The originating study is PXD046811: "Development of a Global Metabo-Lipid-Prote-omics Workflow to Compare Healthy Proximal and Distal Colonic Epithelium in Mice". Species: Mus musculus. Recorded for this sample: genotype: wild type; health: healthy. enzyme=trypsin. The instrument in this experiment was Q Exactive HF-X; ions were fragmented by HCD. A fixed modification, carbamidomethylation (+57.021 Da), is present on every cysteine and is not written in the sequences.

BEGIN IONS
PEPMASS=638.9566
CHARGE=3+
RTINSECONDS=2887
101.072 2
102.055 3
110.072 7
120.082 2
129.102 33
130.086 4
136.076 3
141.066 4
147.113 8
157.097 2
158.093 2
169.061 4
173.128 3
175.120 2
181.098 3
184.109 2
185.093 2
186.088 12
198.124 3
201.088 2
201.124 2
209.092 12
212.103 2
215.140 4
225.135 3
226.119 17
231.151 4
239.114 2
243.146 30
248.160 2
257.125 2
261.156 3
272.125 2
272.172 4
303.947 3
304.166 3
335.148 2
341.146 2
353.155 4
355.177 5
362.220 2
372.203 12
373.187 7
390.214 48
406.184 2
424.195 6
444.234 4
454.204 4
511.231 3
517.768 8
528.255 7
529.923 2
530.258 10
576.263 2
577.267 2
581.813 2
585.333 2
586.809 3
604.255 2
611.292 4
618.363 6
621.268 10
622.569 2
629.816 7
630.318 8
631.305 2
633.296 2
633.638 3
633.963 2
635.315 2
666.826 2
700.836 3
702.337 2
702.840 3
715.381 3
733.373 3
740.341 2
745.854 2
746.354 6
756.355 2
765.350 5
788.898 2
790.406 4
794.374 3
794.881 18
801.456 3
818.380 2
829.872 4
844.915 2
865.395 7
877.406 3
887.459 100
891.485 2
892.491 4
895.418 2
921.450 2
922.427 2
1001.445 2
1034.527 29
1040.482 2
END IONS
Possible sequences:
1. ANAEEMTKYHSDDYIK (prob. 90%)
Formula: C82H123N21O30S | Calculated monoisotopic mass: 1913.8465 Da | Source protein: Histone deacetylase 1 (Hdac1, O09106) | Organism: Mus musculus | Observed mass: 1913.848 Da | Residues whose order the peaks leave open: T7-K8, S11-I15
Annotated peaks:
y1-H2O	129.102
b2	186.088
y1	147.113
immonium H	110.072
y14^2+	865.395
y12^2+	765.350
y13^2+	829.872
b2-NH3	169.061
y1-NH3	130.086
immonium E	102.055
immonium Y	136.076
y7	877.406
y11^2+	700.836
y14^3+	577.267
y10^2+	635.315
y12-H2O^2+	756.355
a2	158.093
y6	740.341
y8	1040.482
b3	257.125
b3-H2O	239.114
y9-NH3^2+	576.263
y15^2+	922.427